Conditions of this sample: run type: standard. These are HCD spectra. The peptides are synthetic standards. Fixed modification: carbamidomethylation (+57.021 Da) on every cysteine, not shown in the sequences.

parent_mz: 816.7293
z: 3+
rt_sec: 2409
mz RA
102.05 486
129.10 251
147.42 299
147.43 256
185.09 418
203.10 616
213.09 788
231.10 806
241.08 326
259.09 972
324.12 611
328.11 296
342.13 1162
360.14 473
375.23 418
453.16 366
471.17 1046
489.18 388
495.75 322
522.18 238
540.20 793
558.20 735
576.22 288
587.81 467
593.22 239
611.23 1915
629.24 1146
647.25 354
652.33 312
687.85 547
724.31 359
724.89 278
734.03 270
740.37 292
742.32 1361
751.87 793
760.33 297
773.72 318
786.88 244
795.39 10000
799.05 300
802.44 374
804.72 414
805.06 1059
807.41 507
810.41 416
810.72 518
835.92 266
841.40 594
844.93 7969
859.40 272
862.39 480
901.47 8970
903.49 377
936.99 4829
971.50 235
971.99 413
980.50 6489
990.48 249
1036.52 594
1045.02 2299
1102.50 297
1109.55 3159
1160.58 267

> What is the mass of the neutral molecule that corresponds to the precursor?
A neutral mass of 2447.166 Da follows from (m/z − 1.00728) × 3.

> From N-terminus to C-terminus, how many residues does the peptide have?
22 residues.

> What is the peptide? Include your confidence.
ETEESALVSQAEALKEENDSLR - 0.99

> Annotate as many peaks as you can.
375.23 = y3; 862.39 = y7; 990.48 = y8; 495.75 = y8++; 587.81 = y10++; 652.33 = y11++; 687.85 = y12++; 751.87 = y13++; 795.39 = y14++; 844.93 = y15++; 901.47 = y16++; 936.99 = y17++; 980.50 = y18++; 1045.02 = y19++; 1109.55 = y20++; 773.72 = y21+++; 231.10 = b2; 360.14 = b3; 489.18 = b4; 576.22 = b5; 647.25 = b6; 760.33 = b7; 859.40 = b8; 786.88 = y14-NH3++; 835.92 = y15-H2O++; 971.50 = y18-H2O++; 971.99 = y18-NH3++; 1036.52 = y19-NH3++; 213.09 = b2-H2O; 342.13 = b3-H2O; 471.17 = b4-H2O; 558.20 = b5-H2O; 629.24 = b6-H2O; 742.32 = b7-H2O; 841.40 = b8-H2O; 102.05 = a1; 203.10 = a2; 810.72 = prec-H2O+++; 241.08 = internal EE-H2O; 259.09 = internal EE